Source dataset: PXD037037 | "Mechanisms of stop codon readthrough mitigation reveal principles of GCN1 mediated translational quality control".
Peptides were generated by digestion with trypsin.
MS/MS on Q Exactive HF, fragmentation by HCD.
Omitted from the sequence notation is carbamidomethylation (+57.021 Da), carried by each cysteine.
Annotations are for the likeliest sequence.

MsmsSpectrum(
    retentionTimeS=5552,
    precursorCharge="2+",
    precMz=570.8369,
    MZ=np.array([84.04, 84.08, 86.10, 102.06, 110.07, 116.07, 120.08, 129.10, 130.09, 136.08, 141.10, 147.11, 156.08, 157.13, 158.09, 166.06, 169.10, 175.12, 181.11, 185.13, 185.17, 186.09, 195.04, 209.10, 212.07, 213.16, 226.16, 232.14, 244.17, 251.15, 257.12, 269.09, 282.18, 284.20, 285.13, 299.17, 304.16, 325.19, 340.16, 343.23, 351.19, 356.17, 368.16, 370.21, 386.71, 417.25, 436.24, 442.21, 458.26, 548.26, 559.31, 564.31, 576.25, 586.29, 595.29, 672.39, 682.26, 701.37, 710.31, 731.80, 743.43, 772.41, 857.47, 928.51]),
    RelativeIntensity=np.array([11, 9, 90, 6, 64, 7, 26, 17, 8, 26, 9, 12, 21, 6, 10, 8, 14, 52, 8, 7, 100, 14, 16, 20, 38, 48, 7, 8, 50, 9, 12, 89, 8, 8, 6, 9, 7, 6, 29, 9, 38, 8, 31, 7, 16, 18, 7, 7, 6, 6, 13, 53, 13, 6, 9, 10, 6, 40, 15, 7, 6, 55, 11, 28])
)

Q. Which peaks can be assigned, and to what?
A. 147.11 (y1) | 244.17 (y2) | 343.23 (y3) | 458.26 (y4) | 559.31 (y5) | 672.39 (y6) | 743.43 (y7) | 857.47 (y8) | 928.51 (y9) | 213.16 (b2) | 284.20 (b3) | 129.10 (y1-H2O) | 130.09 (y1-NH3) | 226.16 (y2-H2O) | 185.17 (a2) | 257.12 (int(ANA)) | 299.17 (int(LAN)) | 370.21 (int(LANA)) | 84.08 (K-NH3 immonium) | 86.10 (L/I immonium)

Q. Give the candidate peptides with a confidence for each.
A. VLANALTDVPK, probability 0.99

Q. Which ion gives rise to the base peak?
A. The signal at m/z 185.17 is annotated a2: the first 2 residues (VL), charge 1+, minus CO.

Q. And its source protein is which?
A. Tetratricopeptide SHNi-TPR domain-containing protein (nasp-2, O17687, Caenorhabditis elegans), residues 199 to 209.